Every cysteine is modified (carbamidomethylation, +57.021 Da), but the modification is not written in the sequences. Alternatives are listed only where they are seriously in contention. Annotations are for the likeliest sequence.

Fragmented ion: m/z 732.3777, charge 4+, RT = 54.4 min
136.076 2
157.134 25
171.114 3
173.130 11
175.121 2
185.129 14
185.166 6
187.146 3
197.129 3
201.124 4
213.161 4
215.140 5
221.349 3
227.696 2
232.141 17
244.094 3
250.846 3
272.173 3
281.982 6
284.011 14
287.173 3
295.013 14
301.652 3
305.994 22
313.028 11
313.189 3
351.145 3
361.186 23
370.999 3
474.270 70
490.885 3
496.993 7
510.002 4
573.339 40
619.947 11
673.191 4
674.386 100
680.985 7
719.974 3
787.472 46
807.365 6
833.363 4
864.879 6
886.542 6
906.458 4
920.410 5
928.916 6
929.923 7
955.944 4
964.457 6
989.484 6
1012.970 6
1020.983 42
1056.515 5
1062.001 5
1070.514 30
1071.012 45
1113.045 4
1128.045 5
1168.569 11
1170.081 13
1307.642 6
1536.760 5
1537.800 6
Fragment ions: y(1) = 175.121; y(2) = 232.141; y(3) = 361.186; y(4) = 474.270; y(5) = 573.339; y(5)^2+ = 287.173; y(6) = 674.386; y(7) = 787.472; y(8) = 886.542; y(22)^2+ = 1307.642; b(2) = 185.129; b(3) = 313.189; b(7) = 833.363; b(13) = 1536.760; b(17)^2+ = 1020.983; b(17)^3+ = 680.985; b(18)^2+ = 1070.514; b(18)-NH3^2+ = 1062.001; b(20)-H2O^2+ = 1168.569; a(2) = 157.134; int. TV-CO = 173.130; int. VI-CO = 185.166; int. IT-CO = 187.146; int. IT-H2O = 197.129; int. TV = 201.124; int. VI = 213.161; int. IT = 215.140; int. QD = 244.094; b(18)^2+ iso1 = 1071.012
Best hit: ALQDFEEPDKLHIQM(+15.99)NDVITVIEGR, probability 99%
Mods: oxidation on M15; Mass error: +9.4 ppm; Intensity explained: 72%; Bonds covered: 12 of 24; Protein: Activated CDC42 kinase 1 (TNK2, Q07912); Protein positions: 395-419; Stretches of unproven order: A1-L2, D4-E7, P8-I13, Q14-D17

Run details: The analysed material came from Homo sapiens. Digestion was done with trypsin. Fragmentation used: HCD.